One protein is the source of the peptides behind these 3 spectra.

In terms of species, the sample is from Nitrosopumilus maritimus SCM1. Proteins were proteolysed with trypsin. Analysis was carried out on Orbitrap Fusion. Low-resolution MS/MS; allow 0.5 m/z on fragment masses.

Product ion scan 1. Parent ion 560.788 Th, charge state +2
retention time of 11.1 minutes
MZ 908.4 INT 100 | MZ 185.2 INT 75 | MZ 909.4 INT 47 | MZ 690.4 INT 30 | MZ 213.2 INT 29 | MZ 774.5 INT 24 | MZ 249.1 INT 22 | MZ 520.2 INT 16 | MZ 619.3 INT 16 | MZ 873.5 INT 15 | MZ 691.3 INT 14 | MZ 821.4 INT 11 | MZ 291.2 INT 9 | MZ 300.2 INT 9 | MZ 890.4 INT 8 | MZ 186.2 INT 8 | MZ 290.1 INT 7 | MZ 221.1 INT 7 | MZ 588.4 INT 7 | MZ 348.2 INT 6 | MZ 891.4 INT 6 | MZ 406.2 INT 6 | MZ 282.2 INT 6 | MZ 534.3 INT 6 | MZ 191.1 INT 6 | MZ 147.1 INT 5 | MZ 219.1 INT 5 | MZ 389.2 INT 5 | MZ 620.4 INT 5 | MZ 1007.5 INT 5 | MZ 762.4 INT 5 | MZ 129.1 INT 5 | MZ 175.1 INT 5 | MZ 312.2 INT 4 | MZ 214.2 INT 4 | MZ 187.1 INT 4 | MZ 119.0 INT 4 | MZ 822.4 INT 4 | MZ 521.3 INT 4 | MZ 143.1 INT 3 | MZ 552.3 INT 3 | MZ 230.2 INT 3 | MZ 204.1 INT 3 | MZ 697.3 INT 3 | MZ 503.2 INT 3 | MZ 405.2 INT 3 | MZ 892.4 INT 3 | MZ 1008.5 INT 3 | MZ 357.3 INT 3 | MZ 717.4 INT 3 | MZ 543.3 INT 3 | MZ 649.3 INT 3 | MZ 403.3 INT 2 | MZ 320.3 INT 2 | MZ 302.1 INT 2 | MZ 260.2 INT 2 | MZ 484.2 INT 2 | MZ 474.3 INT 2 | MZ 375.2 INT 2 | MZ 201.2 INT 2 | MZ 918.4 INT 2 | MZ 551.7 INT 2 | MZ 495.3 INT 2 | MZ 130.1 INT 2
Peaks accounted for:
y1	147.1
y2	204.1
y3	291.2
y4	406.2
y5	520.2
y6	619.3
y7	690.4
y8	821.4
y9	908.4
y10	1007.5
b2	213.2
b3	300.2
y1-H2O	129.1
y4-NH3	389.2
y5-NH3	503.2
y9-H2O	890.4
b3-H2O	282.2
b5-H2O	484.2
b7-H2O	697.3
a2	185.2
a4	403.3
a5	474.3
y5 iso1	521.3
y6 iso1	620.4
y7 iso1	691.3
y8 iso1	822.4
y9 iso1	909.4
y10 iso1	1008.5
Candidate: LVSMAVNDSGK (confident, 99%)

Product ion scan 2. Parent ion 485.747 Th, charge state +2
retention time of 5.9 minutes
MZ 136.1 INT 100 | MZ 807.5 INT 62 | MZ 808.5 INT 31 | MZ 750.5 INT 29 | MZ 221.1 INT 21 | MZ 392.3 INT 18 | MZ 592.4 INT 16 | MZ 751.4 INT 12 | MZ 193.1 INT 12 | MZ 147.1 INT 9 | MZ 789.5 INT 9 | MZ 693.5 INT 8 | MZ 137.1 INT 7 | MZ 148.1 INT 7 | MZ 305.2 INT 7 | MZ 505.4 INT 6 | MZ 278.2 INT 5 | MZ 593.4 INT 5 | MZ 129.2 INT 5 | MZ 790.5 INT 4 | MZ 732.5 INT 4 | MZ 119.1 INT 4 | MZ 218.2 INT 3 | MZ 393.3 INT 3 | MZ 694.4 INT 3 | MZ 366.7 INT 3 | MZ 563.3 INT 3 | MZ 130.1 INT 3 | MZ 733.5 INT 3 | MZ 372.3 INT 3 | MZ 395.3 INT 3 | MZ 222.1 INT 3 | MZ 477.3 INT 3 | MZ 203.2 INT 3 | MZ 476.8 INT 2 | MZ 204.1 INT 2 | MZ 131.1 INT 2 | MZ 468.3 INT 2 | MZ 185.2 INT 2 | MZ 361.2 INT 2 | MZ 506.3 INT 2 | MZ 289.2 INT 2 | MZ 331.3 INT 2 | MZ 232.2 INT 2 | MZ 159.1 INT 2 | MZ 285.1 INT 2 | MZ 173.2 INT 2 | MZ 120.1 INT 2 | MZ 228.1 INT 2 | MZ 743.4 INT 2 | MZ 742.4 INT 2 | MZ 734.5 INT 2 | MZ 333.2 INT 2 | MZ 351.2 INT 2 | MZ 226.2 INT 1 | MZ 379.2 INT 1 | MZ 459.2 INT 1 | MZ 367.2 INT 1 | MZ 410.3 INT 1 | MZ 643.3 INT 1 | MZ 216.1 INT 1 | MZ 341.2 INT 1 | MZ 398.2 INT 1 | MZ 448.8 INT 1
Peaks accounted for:
y1	147.1
y2	218.2
y3	305.2
y4	392.3
y5	505.4
y6	592.4
y7	693.5
y8	750.5
y9	807.5
b2	221.1
b3	278.2
y1-H2O	129.2
y8-H2O	732.5
y9-H2O	789.5
b2-H2O	203.2
b4-H2O	361.2
a2	193.1
parent-H2O++	476.8
y4 iso1	393.3
y5 iso1	506.3
y6 iso1	593.4
y7 iso1	694.4
y8 iso1	751.4
y9 iso1	808.5
Candidate: YGGTSISSAK (confident, 99%)

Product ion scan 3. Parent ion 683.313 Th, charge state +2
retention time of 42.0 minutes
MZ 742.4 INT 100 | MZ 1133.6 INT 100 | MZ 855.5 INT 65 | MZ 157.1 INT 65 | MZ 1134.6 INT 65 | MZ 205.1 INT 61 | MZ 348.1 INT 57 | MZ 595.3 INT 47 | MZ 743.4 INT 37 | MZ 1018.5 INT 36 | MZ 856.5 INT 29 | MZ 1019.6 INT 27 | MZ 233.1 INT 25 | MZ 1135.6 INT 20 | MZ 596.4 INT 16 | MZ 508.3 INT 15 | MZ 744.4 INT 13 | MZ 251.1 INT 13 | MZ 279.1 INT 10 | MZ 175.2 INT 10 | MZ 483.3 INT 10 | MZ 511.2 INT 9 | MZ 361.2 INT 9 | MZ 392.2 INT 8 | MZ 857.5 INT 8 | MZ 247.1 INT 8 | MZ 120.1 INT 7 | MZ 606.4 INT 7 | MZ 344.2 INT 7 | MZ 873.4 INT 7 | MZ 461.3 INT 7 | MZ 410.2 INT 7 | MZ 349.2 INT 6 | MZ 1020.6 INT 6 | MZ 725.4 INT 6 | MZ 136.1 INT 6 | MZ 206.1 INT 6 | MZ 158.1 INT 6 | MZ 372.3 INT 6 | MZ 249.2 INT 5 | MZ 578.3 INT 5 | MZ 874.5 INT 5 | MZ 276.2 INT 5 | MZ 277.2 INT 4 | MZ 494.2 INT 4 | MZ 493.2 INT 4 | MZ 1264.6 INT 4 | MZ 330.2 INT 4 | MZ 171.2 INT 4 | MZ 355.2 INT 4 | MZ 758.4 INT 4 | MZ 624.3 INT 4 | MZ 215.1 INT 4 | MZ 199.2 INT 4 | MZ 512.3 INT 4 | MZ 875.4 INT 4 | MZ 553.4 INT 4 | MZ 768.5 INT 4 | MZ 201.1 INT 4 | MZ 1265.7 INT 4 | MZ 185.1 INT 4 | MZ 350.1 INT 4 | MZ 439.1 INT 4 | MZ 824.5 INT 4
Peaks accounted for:
y1	175.2
y3	361.2
y4	508.3
y5	595.3
y6	742.4
y7	855.5
y8	1018.5
y9	1133.6
y10	1264.6
b2	233.1
b3	348.1
b4	511.2
b5	624.3
y1-H2O	157.1
y3-NH3	344.2
y5-NH3	578.3
y6-NH3	725.4
b2-H2O	215.1
b3-H2O	330.2
b4-H2O	493.2
b5-H2O	606.4
a2	205.1
a4	483.3
imm(F)	120.1
imm(Y)	136.1
b4 iso1	512.3
y5 iso1	596.4
y6 iso1	743.4
y7 iso1	856.5
y8 iso1	1019.6
y9 iso1	1134.6
y10 iso1	1265.7
Candidate: TMDYLFSFGER (confident, 99%)

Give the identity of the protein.
Aspartokinase (Nmar_1754, A9A2X3).

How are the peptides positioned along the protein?
YGGTSISSAK (7-16), TMDYLFSFGER (119-129), LVSMAVNDSGK (134-144).

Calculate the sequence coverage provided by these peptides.
They cover 32 of 467 residues (7%).